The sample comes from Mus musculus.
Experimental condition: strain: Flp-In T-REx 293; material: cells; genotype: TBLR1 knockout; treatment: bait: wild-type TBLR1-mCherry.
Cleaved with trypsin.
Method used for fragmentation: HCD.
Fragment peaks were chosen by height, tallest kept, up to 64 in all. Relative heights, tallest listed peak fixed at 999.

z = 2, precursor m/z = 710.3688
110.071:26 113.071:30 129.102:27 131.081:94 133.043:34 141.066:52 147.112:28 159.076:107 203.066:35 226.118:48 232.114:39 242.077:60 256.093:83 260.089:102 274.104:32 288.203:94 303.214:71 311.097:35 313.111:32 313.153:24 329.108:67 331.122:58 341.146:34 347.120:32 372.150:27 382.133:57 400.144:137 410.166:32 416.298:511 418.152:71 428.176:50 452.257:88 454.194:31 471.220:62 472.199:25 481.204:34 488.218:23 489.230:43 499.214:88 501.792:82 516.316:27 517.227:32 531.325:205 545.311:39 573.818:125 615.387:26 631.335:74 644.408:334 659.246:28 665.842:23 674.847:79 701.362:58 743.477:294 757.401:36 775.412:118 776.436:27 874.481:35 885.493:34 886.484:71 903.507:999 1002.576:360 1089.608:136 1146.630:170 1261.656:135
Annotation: [(147.112, "y1"), (303.214, "y2"), (416.298, "y3"), (531.325, "y4"), (644.408, "y5"), (743.477, "y6"), (903.507, "y7"), (452.257, "y7++"), (1002.576, "y8"), (501.792, "y8++"), (1089.608, "y9"), (545.311, "y9++"), (1146.630, "y10"), (573.818, "y10++"), (1261.656, "y11"), (631.335, "y11++"), (674.847, "y12++"), (159.076, "b2"), (274.104, "b3"), (331.122, "b4"), (418.152, "b5"), (517.227, "b6"), (129.102, "y1-H2O"), (885.493, "y7-H2O"), (886.484, "y7-NH3"), (665.842, "y12-H2O++"), (141.066, "b2-H2O"), (256.093, "b3-H2O"), (313.111, "b4-H2O"), (400.144, "b5-H2O"), (499.214, "b6-H2O"), (659.246, "b7-H2O"), (131.081, "a2"), (489.230, "a6"), (701.362, "p-H2O++"), (203.066, "internal SD"), (242.077, "internal SDG-H2O"), (260.089, "internal SDG"), (347.120, "internal SDGS"), (488.218, "internal C(+57.02)VLD"), (133.043, "Imm-C(cam)")]
Match: ASDGSVC(+57.02)VLDLRK
Certainty: 99%
Competing matches: nothing close
Chemical formula: C58H102N18O21S
Bond coverage: 12 of 12
Precursor neutral mass: 1418.723 Da
Cleavage: one end was not made by the enzyme
Residues whose order the peaks leave open: none